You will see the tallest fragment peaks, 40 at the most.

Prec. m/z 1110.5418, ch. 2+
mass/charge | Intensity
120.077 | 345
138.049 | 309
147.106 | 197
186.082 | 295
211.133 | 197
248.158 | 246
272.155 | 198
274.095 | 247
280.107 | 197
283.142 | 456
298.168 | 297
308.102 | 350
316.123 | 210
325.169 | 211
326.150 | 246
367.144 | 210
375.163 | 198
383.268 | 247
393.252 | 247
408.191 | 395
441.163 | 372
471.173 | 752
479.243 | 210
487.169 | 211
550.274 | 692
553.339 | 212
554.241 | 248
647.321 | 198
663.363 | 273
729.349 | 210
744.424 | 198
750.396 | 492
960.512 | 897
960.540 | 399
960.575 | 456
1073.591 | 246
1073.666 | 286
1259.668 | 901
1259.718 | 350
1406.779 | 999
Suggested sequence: GQGTC[Carbamidomethyl]FYFGELPLSLAAC[Carbamidomethyl]TK, 0.90
Modifications: carbamidomethylation on C5 and carbamidomethylation on C18 | Formula: C99H150N24O30S2 | Calculated mass: 2219.0391 Da | Precursor error: +13.5 ppm | Bonds covered: 8 of 19 | Species: Homo sapiens
What each peak is: y2 (248.16) | y3 (408.19) | y5 (550.27) | y6 (663.36) | y7 (750.40) | y9 (960.51) | y10 (1073.59) | y12 (1259.67) | b4-H2O (326.15) | b5-NH3 (487.17) | C[Carbamidomethyl]FY internal (471.17) | PLSLAA internal (553.34)

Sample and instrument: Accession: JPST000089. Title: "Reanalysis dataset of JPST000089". Sampled organism(s): Homo sapiens. Sample conditions: strain: TIG-120; material: dermal fibroblast cells. Digestion protease: trypsin. Instrument for these spectra: TripleTOF 5600.